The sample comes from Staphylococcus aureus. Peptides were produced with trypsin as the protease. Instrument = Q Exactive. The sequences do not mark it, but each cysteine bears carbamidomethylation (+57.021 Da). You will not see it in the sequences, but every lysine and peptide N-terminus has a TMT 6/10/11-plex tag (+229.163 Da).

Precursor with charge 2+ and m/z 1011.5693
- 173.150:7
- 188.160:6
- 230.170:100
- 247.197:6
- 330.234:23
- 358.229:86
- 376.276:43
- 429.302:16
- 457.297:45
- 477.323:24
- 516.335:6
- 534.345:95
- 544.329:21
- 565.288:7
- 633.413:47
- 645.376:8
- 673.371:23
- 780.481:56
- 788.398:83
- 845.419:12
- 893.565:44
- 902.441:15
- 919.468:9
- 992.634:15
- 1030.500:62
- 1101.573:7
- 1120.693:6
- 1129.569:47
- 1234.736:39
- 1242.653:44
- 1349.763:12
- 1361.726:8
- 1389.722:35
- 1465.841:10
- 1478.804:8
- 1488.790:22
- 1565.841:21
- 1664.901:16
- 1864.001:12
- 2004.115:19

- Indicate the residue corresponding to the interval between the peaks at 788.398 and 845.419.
  A difference of 57.021 is observed; it matches glycine (G), residue mass 57.021.

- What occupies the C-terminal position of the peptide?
  Lysine (K)

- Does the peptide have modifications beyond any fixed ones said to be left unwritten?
  None to report.

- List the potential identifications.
    QVSEDGGQVLFVGTK | firm

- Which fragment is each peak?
  intact tag (230.17) | y3 (534.35) | b1 (358.23) | b5 (788.40) | b8 (1030.50) | y5 (780.48) | b9 (1129.57) | y4 (633.41) | b2 (457.30) | b10 (1242.65) | y6 (893.57) | y1 (376.28) | y10 (1234.74) | b11 (1389.72) | y2 (477.32) | a1 (330.23) | b4 (673.37) | b12 (1488.79) | y13 (1565.84) | b3 (544.33) | y14 (1664.90) | a2 (429.30) | y7 (992.63) | b7 (902.44) | b6 (845.42) | y11 (1349.76) | a11 (1361.73) | y12 (1478.80) | a4 (645.38) | a9 (1101.57) | y8 (1120.69) | a3 (516.34)